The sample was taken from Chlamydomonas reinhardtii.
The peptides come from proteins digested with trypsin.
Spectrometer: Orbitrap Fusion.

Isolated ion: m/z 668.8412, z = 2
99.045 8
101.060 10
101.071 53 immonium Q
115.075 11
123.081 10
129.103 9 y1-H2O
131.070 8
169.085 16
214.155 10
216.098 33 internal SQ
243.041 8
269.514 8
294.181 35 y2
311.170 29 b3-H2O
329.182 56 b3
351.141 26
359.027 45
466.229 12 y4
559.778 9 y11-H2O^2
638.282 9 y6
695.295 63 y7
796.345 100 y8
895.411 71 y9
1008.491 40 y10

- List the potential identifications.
  ISQLVTGGDGDFK - 99%